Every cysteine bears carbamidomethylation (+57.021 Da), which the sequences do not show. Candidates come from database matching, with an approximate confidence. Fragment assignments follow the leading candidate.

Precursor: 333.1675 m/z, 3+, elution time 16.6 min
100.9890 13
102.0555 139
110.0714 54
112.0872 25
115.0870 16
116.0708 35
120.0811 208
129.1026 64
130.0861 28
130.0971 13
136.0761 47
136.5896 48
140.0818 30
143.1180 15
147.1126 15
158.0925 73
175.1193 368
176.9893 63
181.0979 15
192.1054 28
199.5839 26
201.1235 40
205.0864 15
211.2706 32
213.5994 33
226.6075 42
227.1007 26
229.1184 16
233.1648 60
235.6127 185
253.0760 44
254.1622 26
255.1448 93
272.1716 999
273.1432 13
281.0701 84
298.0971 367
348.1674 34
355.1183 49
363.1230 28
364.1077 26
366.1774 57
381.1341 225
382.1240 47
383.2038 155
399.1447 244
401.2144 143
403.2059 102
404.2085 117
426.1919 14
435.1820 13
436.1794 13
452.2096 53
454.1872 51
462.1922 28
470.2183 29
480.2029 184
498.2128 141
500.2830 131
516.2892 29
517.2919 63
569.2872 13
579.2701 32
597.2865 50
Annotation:
102.0555 imm E
110.0714 imm H
112.0872 imm R-NH3
136.5896 y2++
158.0925 y1-NH3
175.1193 y1
192.1054 y3-H2O++
201.1235 int. TV
227.1007 int. EP
229.1184 int. VE
254.1622 y2-H2O
255.1448 y2-NH3
272.1716 y2
298.0971 b2
381.1341 b3-H2O
383.2038 y3-H2O
399.1447 b3
401.2144 y3
470.2183 a4
480.2029 b4-H2O
498.2128 b4
500.2830 y4
569.2872 a5
579.2701 b5-H2O
597.2865 b5
ID: CHTVVEPR - secure
Modifications: only the fixed ones; Formula: C41H68N14O13S; Monoisotopic mass: 996.4811 Da; Intensity explained: 67%; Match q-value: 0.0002; From protein: Valine--tRNA ligase (valS, Q180A1); Protein positions: 351-358; Neutral mass: 996.481 Da; Stretches of unproven order: C1-H2

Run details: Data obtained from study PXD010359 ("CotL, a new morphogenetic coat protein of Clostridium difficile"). Biological source: Clostridioides difficile 630. The sample: strain: 630; material: spores; extract: total spore proteins, urea 8 M. Proteins were digested with trypsin. Spectra were recorded on Q Exactive HF using HCD fragmentation.